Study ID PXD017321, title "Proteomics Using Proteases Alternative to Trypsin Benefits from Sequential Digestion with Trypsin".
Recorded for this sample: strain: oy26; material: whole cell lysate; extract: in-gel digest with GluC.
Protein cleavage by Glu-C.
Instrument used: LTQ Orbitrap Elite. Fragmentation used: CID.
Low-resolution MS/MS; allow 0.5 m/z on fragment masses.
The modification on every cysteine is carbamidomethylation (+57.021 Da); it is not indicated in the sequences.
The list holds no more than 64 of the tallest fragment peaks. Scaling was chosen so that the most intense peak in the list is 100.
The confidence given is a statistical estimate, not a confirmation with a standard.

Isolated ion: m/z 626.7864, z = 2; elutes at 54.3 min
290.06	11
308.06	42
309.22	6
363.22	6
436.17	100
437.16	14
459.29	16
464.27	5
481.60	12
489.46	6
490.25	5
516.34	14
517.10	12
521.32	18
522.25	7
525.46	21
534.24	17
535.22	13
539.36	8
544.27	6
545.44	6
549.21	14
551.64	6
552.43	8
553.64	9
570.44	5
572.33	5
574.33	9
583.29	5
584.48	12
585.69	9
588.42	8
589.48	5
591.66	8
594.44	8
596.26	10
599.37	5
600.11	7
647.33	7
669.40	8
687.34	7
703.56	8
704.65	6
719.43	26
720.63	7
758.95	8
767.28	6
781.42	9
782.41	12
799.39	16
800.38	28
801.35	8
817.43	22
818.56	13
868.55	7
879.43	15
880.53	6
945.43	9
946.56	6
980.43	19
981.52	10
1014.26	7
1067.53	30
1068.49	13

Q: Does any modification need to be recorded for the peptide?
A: No, none.

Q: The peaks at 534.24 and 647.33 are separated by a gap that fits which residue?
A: Observed difference: 113.09. Matching residue: leucine or isoleucine (L/I). Residue mass: 113.08.

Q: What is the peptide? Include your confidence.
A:
- NASTCIGIKCE, probability 0.99

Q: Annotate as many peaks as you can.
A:
290.06: y2-H2O
308.06: y2
436.17: y3
437.16: y3 iso1
534.24: b5
549.21: y4
647.33: b6
687.34: b7-NH3
719.43: y6
799.39: b8-H2O
800.38: b8-NH3
801.35: b8-NH3 iso1
817.43: b8
818.56: b8 iso1
879.43: y7
880.53: y7 iso1
945.43: b9
946.56: b9 iso1
980.43: y8
981.52: y8 iso1
1067.53: y9
1068.49: y9 iso1

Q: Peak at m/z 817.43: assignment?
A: Assignment for m/z 817.43: b8, i.e. the first 8 residues (NASTCIGI), charge 1+.